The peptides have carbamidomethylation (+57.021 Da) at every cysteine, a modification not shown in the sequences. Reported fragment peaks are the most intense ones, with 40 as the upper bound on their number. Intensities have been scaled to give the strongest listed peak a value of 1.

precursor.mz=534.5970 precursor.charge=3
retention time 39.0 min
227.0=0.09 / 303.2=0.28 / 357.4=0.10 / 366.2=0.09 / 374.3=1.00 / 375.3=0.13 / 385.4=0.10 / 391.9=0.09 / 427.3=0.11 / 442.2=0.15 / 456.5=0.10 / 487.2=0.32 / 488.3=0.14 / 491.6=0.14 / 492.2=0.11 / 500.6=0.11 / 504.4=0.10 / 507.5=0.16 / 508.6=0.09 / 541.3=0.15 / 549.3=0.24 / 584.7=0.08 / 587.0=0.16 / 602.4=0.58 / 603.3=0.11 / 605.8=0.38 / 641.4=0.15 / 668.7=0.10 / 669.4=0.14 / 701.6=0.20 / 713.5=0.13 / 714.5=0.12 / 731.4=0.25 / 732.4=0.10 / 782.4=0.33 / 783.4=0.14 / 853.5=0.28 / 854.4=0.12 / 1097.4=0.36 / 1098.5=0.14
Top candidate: EADNEKLAEDLAQR (prob. 0.99)
PTMs: none | Chemical formula: C65H108N20O27 | Monoisotopic mass: 1600.7693 Da | Explained intensity: 72% | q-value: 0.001 | Measured neutral mass: 1600.769 Da
Fragment annotation:
227.0=0.09 ? / 303.2=0.28 y2 / 357.4=0.10 ? / 366.2=0.09 y6^2 / 374.3=1.00 y3 / 375.3=0.13 y3 M+1 / 385.4=0.10 ? / 391.9=0.09 b7-18^2 or y10^3 / 427.3=0.11 b8-18^2 / 442.2=0.15 ? / 456.5=0.10 ? / 487.2=0.32 y4 / 488.3=0.14 y4 M+1 / 491.6=0.14 ? / 492.2=0.11 ? / 500.6=0.11 ? / 504.4=0.10 ? / 507.5=0.16 ? / 508.6=0.09 ? / 541.3=0.15 b5-18 / 549.3=0.24 b10-18^2 / 584.7=0.08 ? / 587.0=0.16 y10^2 / 602.4=0.58 y5 / 603.3=0.11 y5 M+1 / 605.8=0.38 b11-18^2 / 641.4=0.15 b12-18^2 / 668.7=0.10 ? / 669.4=0.14 b6-18 / 701.6=0.20 y12^2 / 713.5=0.13 ? / 714.5=0.12 ? / 731.4=0.25 y6 / 732.4=0.10 y6 M+1 / 782.4=0.33 b7-18 / 783.4=0.14 b7-18 M+1 / 853.5=0.28 b8-18 / 854.4=0.12 b8-18 M+1 / 1097.4=0.36 ? / 1098.5=0.14 ?

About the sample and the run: The biological source of the sample is Trypanosoma cruzi Dm28c. The sample: strain: Dm28c; genotype: wild type. Proteins were subjected to digestion with trypsin. Data were collected on LTQ Orbitrap XL ETD. Expect fragment mass errors of up to 0.5 m/z.